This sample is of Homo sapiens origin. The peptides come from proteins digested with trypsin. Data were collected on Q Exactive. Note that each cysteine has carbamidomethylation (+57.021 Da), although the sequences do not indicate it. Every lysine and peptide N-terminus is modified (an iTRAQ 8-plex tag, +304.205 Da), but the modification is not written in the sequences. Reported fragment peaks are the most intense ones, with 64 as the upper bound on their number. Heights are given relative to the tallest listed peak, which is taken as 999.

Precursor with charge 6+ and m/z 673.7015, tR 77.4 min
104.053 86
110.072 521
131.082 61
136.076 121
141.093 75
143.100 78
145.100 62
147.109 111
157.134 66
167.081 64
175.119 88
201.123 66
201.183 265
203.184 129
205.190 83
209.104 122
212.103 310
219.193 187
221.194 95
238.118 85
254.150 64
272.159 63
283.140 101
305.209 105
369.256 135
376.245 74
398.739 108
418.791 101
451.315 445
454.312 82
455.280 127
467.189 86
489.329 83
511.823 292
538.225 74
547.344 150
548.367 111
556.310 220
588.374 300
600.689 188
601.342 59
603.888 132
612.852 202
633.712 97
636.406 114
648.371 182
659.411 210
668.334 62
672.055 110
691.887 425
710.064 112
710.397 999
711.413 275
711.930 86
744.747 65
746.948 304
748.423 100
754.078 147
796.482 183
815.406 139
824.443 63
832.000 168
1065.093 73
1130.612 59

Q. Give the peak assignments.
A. y1 (451.315) | y2 (588.374) | y3 (659.411) | y4(2+) (398.739) | y5(2+) (455.280) | y7(2+) (556.310) | y8(2+) (612.852) | y9(2+) (648.371) | y10(2+) (691.887) | y11(2+) (748.423) | b1(2+) (369.256) | b2(2+) (418.791) | b3(2+) (454.312) | b4(2+) (511.823) | b5(2+) (547.344) | b6(2+) (603.888) | b9(2+) (746.948) | b11(2+) (832.000) | b12(3+) (600.689) | b13(3+) (633.712) | b14(3+) (672.055) | b15(2+) (1065.093) | b15(3+) (710.397) | b16(2+) (1130.612) | b16(3+) (754.078) | b18(3+) (824.443) | LS internal (201.123) | AH internal (209.104) | PN internal (212.103) | ALS-H2O internal (254.150) | ALS internal (272.159) | PNA internal (283.140) | HVDD internal (467.189) | immonium M (104.053) | immonium H (110.072)

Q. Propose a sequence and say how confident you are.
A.
1. KVADALTNAVAHVDDMPNALSALSDLHAHK: firm